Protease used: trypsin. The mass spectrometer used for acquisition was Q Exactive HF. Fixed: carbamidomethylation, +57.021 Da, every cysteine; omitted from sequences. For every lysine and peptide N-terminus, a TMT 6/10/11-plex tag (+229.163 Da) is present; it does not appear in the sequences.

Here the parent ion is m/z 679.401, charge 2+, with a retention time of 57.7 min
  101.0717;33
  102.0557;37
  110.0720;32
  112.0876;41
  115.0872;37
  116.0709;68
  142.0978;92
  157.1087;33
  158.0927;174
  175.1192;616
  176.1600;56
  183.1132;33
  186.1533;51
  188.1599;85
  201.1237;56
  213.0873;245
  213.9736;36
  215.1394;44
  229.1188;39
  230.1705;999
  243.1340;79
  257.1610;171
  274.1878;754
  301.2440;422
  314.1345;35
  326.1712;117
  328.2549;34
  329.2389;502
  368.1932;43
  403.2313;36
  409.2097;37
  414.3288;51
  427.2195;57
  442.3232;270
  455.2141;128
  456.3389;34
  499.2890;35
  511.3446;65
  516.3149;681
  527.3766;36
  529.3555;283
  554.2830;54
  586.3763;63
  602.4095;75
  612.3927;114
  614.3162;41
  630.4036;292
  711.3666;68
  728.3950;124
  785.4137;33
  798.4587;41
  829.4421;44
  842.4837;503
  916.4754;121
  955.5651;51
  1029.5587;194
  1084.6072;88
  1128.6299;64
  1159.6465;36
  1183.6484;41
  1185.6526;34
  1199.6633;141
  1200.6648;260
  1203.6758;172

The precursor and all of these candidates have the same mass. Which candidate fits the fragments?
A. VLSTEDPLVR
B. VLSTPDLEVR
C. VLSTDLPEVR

Candidate B: VLSTPDLEVR.

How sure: 0.99
Explained peaks: 102.0557 [E immonium]; 112.0876 [R-NH3 immonium]; 157.1087 [y1-H2O]; 158.0927 [y1-NH3]; 175.1192 [y1]; 183.1132 [int. LS-H2O]; 201.1237 [int. LS]; 213.0873 [int. PD]; 215.1394 [int. LE-CO]; 229.1188 [int. DL]; 230.1705 [intact tag]; 243.1340 [int. LE]; 257.1610 [y2-NH3]; 274.1878 [y2]; 301.2440 [a1]; 314.1345 [int. TPD]; 326.1712 [int. PDL]; 329.2389 [b1]; 403.2313 [y3]; 414.3288 [a2]; 427.2195 [int. TPDL]; 442.3232 [b2]; 455.2141 [int. PDLE]; 499.2890 [y4-NH3]; 511.3446 [b3-H2O]; 516.3149 [y4]; 529.3555 [b3]; 554.2830 [int. PDLEV]; 602.4095 [a4]; 612.3927 [b4-H2O]; 614.3162 [y5-NH3]; 630.4036 [b4]; 711.3666 [y6-NH3]; 728.3950 [y6]; 829.4421 [y7]; 842.4837 [b6]; 916.4754 [y8]; 955.5651 [b7]; 1029.5587 [y9]; 1084.6072 [b8]